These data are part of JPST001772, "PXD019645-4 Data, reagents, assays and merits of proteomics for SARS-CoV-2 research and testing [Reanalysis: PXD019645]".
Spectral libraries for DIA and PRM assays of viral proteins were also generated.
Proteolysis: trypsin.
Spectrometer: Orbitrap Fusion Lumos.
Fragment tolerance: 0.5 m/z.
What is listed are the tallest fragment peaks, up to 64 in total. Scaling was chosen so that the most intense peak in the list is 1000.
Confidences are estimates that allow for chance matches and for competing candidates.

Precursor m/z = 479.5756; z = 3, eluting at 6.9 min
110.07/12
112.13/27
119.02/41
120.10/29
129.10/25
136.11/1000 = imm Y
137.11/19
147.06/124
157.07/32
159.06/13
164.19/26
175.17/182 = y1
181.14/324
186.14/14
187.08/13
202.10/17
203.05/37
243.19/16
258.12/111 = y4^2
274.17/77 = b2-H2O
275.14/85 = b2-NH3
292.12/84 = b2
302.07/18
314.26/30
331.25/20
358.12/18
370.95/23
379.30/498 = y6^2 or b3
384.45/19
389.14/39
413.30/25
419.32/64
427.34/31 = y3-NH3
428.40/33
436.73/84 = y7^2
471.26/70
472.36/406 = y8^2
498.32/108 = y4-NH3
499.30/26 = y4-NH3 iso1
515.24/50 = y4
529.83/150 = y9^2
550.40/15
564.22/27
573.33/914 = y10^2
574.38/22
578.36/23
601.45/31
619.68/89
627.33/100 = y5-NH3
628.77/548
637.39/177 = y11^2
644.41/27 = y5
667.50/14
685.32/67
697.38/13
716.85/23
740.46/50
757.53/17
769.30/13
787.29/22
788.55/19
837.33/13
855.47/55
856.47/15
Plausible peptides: {"YQSDADLEALRR": "confident"}
Mods: none; Molecular formula: C60H97N19O22; Observed mass: 1435.705 Da; Stretches of unproven order: D6-L7, A9-R11